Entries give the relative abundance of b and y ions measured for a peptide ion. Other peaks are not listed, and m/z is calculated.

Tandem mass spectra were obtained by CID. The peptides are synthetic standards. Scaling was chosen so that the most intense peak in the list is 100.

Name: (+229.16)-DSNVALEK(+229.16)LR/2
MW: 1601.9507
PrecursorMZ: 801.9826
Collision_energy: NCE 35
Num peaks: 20
288.203 1 y2
345.197 11 b1
432.229 4 b2
529.350 3 y7(2+)
546.272 16 b3
586.372 3 y8(2+)
629.888 100 y9(2+)
645.341 44 b4
658.385 11 b8(2+)
714.927 17 b9(2+)
716.378 21 b5
774.503 12 y4
829.462 8 b6
887.588 11 y5
958.504 42 b7
1057.693 9 y7
1171.736 6 y8
1258.768 18 y9
1315.762 4 b8
1428.846 11 b9

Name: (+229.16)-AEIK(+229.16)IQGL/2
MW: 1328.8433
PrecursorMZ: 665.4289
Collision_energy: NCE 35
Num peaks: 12
301.207 9 b1
430.250 29 b2
450.808 44 y6(2+)
507.342 55 b5(2+)
515.329 7 y7(2+)
543.334 10 b3
571.371 100 b6(2+)
599.882 49 b7(2+)
787.524 19 y5
900.592 31 b4
1013.676 8 b5
1029.651 16 y7

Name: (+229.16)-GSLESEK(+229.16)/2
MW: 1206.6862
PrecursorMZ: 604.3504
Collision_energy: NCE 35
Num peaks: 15
287.192 14 b1
361.200 2 y4(2+)
374.224 28 b2
376.276 100 y1
417.742 3 y5(2+)
461.258 2 y6(2+)
487.308 42 b3
505.318 25 y2
592.350 96 y3
616.350 77 b4
703.382 32 b5
721.393 44 y4
832.425 62 b6
834.477 35 y5
921.509 21 y6

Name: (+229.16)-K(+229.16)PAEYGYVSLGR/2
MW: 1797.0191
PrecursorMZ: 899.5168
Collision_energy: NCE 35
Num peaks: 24
432.257 3 y4
531.325 2 y5
552.826 6 b6(2+)
587.428 57 b1
634.358 14 b7(2+)
684.481 15 b2
694.388 3 y6
727.408 17 b9(2+)
751.410 4 y7
755.518 3 b3
783.950 2 b10(2+)
812.461 11 b11(2+)
884.561 17 b4
914.473 24 y8
1043.516 3 y9
1047.624 4 b5
1104.645 3 b6
1114.553 2 y10
1211.605 100 y11
1267.709 6 b7
1366.777 6 b8
1453.809 2 b9
1566.893 1 b10
1623.915 5 b11

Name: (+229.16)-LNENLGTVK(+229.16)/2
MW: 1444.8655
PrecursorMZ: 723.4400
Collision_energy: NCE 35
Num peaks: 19
343.254 30 b1
373.752 2 y5(2+)
376.276 100 y1
430.774 2 y6(2+)
457.297 24 b2
475.344 26 y2
552.317 3 y8(2+)
576.392 21 y3
586.340 55 b3
633.413 72 y4
700.383 66 b4
746.497 25 y5
813.467 47 b5
860.540 58 y6
870.488 21 b6
971.536 32 b7
989.583 19 y7
1070.604 53 b8
1103.626 58 y8

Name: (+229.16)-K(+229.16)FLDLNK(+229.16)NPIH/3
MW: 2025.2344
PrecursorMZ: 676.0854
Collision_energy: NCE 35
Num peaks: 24
366.214 6 y3
367.752 3 b2(2+)
424.294 5 b3(2+)
476.282 2 y6(2+)
480.257 3 y4
481.807 60 b4(2+)
532.824 18 y7(2+)
538.349 5 b5(2+)
590.338 3 y8(2+)
595.371 6 b6(2+)
646.880 3 y9(2+)
720.414 3 y10(2+)
734.497 2 b2
774.000 11 b7(2+)
831.021 72 b8(2+)
837.514 5 y5
847.581 2 b3
879.548 25 b9(2+)
936.090 100 b10(2+)
951.557 3 y6
962.608 23 b4
1064.641 14 y7
1075.692 2 b5
1179.668 3 y8

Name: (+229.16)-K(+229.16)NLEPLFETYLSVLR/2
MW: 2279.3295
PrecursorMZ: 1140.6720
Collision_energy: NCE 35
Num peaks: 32
426.253 2 y7(2+)
474.303 3 y4
587.428 30 b1
650.905 6 b7(2+)
701.471 29 b2
715.426 19 b8(2+)
733.898 2 y12(2+)
750.451 5 y6
765.950 15 b9(2+)
790.440 2 y13(2+)
814.555 32 b3
847.482 17 b10(2+)
851.499 31 y7
904.024 15 b11(2+)
943.598 100 b4
947.540 11 b12(2+)
980.541 10 y8
997.074 17 b13(2+)
1040.651 7 b5
1053.616 9 b14(2+)
1127.609 8 y9
1153.734 7 b6
1240.694 3 y10
1300.803 6 b7
1337.746 97 y11
1429.846 20 b8
1466.789 16 y12
1530.893 4 b9
1579.873 9 y13
1693.916 22 y14
1807.041 5 b11
1993.141 1 b13

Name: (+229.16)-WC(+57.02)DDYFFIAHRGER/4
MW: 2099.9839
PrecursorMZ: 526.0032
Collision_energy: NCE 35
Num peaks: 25
175.119 1 y1
327.675 3 y5(2+)
329.182 5 y8(3+)
361.183 1 y3
363.194 11 y6(2+)
378.205 16 y9(3+)
416.250 4 b1
419.736 30 y7(2+)
432.560 10 y10(3+)
470.902 7 y11(3+)
493.270 99 y8(2+)
509.244 7 y12(3+)
517.284 5 y4
566.804 100 y9(2+)
576.280 9 b2
580.943 1 b11(3+)
599.951 1 b12(3+)
642.965 2 b13(3+)
648.336 34 y10(2+)
691.307 4 b3
705.849 8 y11(2+)
763.363 4 y12(2+)
806.334 27 b4
969.397 15 b5
1116.466 3 b6

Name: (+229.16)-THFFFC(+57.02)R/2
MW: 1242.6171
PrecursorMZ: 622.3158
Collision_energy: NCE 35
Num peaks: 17
175.119 5 y1
315.147 3 y4(2+)
331.218 44 b1
335.150 7 y2
381.710 33 b4(2+)
455.245 23 b5(2+)
457.211 15 y6(2+)
468.277 48 b2
482.218 19 y3
535.260 19 b6(2+)
615.345 38 b3
629.286 30 y4
762.414 59 b4
776.355 72 y5
909.482 50 b5
913.414 100 y6
1069.513 37 b6